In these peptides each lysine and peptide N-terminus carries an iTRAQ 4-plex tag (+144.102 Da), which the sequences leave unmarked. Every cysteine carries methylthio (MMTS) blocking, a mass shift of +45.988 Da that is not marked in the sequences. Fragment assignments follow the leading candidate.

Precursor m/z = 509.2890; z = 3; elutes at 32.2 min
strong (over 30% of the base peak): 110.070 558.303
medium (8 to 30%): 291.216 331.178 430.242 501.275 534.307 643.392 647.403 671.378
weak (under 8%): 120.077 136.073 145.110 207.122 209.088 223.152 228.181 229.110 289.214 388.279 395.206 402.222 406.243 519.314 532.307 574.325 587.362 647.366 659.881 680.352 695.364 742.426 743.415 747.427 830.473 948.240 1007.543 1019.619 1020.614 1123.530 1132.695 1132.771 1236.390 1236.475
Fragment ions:
- 291.216: y1
- 406.243: y2
- 534.307: y4
- 331.178: b2
- 430.242: b3
- 501.275: b4
- 558.303: b5
- 671.378: b6
- 742.426: b7
- 643.392: a6
- 110.070: imm(H)
- 145.110: whole tag
Best candidate: ADVAGLAHIGADK
Confidence: firm
Modified residues: only the fixed ones
Formula: C61[13C]6H112N18[15N]2O20
Calculated mass: 1524.8504 Da
Explained intensity: 74%
Bonds covered: 9 of 12
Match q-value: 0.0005
Protein match: Pectinesterase inhibitor (COLO4_34577, A0A1R3GKC8)
Neutral mass: 1524.845 Da

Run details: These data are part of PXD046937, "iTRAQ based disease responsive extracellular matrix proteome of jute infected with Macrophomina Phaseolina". The biological material was derived from Corchorus olitorius. Recorded for this sample: run type: fraction series; material: seedling extracellular matrix; extract: CaCl2-extracted cell wall proteins; itraq mix: uninfected control (114), Macrophomina phaseolina infected 24 h (115), 48 h (116), 96 h (117); fraction: SCX fraction 3. Enzyme used for proteolysis: trypsin. Instrument of acquisition: TripleTOF 6600.